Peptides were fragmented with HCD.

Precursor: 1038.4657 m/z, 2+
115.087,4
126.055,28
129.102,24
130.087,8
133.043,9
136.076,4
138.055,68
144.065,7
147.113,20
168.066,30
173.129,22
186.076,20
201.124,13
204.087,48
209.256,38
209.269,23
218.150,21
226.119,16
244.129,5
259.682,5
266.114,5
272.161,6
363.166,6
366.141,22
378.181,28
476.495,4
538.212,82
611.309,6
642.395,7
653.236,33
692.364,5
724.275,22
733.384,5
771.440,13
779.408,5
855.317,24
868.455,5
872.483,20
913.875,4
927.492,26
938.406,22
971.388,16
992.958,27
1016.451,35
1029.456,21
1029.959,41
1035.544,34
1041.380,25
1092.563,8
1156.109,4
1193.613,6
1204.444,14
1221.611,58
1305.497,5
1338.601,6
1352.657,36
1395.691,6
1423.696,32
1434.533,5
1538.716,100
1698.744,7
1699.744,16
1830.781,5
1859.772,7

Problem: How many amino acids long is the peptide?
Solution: Residue count: 18.

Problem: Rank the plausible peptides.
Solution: TVATLRETYGEMADC[Carbamidomethyl]C[Carbamidomethyl]AK
Estimated confidence: very strong, 99%

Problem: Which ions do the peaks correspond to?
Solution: 129.102 [y1-H2O], 130.087 [y1-NH3], 133.043 [immonium C(cam)], 136.076 [immonium Y], 147.113 [y1], 173.129 [a2], 201.124 [b2], 218.150 [y2], 272.161 [b3], 378.181 [y3], 538.212 [y4], 611.309 [b11 2+], 642.395 [b6], 653.236 [y5], 724.275 [y6], 771.440 [b7], 855.317 [y7], 872.483 [b8], 938.406 [y16 2+], 1029.456 [precursor-H2O 2+], 1029.959 [precursor-NH3 2+], 1035.544 [b9], 1041.380 [y9], 1092.563 [b10], 1193.613 [a11], 1204.444 [y10], 1221.611 [b11], 1305.497 [y11], 1352.657 [b12], 1395.691 [a13], 1423.696 [b13], 1434.533 [y12], 1538.716 [b14], 1698.744 [b15]